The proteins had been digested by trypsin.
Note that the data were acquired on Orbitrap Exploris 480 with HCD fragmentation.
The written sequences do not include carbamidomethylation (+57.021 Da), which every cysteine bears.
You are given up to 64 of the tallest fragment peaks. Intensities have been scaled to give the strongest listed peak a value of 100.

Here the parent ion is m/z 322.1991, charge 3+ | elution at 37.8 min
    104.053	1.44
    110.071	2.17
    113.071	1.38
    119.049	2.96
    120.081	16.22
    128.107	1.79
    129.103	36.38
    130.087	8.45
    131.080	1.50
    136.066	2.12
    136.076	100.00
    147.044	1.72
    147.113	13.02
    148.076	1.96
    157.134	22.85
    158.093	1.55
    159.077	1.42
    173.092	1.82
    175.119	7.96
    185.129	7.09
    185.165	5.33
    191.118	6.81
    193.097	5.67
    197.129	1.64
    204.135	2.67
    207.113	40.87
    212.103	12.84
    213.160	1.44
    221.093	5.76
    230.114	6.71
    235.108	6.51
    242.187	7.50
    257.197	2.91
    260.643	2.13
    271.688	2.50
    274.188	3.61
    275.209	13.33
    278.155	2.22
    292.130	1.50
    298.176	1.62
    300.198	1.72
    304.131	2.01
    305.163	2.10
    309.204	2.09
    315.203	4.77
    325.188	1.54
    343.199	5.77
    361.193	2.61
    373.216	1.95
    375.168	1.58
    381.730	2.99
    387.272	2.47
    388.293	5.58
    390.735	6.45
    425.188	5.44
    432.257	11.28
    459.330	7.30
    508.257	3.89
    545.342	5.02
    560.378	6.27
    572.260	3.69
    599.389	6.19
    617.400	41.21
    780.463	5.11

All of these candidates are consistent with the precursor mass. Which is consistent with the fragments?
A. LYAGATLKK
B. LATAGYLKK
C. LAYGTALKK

The answer is C, LAYGTALKK.

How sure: 0.99
Matched peaks:
- y1-H2O, 129.103
- y1-NH3, 130.087
- GT-CO internal, 131.080
- immonium Y, 136.076
- y1, 147.113
- a2, 157.134
- GT internal, 159.077
- TA internal, 173.092
- b2, 185.129
- YG-CO internal, 193.097
- AY-CO internal, 207.113
- GTA-H2O internal, 212.103
- YG internal, 221.093
- GTA internal, 230.114
- AY internal, 235.108
- LK internal, 242.187
- y2-H2O, 257.197
- y5-H2O^2, 271.688
- y2, 275.209
- AYG internal, 292.130
- y6-H2O^2, 300.198
- y6^2, 309.204
- GTAL internal, 343.199
- y7-H2O^2, 381.730
- y3, 388.293
- y7^2, 390.735
- y4, 459.330
- y5, 560.378
- y6-H2O, 599.389
- y6, 617.400
- y7, 780.463